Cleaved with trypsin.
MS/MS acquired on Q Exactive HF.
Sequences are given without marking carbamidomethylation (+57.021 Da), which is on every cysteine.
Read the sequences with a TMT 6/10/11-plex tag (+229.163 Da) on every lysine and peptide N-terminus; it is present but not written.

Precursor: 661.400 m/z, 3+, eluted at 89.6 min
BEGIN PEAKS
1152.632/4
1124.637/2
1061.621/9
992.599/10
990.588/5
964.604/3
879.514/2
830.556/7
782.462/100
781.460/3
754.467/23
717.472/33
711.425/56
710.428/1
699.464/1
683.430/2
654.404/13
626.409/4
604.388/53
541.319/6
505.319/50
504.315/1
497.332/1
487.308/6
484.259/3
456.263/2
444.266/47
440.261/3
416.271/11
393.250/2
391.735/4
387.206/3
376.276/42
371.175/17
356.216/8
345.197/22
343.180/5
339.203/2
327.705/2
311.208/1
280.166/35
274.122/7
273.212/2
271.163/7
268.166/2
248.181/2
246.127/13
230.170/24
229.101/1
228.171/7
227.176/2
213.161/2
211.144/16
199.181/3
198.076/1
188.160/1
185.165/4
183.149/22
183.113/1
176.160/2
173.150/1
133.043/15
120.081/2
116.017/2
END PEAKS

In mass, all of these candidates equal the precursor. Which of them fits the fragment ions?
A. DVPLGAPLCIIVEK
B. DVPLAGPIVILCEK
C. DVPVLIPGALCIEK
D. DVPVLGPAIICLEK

A; DVPLGAPLCIIVEK. Matched ions (b and y): 15 for A, 10 for B, 5 for C and 5 for D.

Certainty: 99%
Matched peaks:
imm(C(cam)) 133.043
int. PL-CO 183.149
int. IV-CO 185.165
int. II-CO 199.181
int. PL 211.144
int. IV 213.161
int. II 227.176
whole tag 230.170
int. LC-CO 246.127
int. PLG 268.166
int. LC 274.122
int. PLGA 339.203
b1 345.197
int. PLC 371.175
y1 376.276
int. LCI 387.206
a2 416.271
b2 444.266
int. PLCI 484.259
y2-H2O 487.308
y2 505.319
b3 541.319
y3 604.388
a4 626.409
b4 654.404
a5 683.430
y4-H2O 699.464
b5 711.425
y4 717.472
a6 754.467
b6 782.462
y5 830.556
b7 879.514
a8 964.604
y6 990.588
b8 992.599
a9 1124.637
b9 1152.632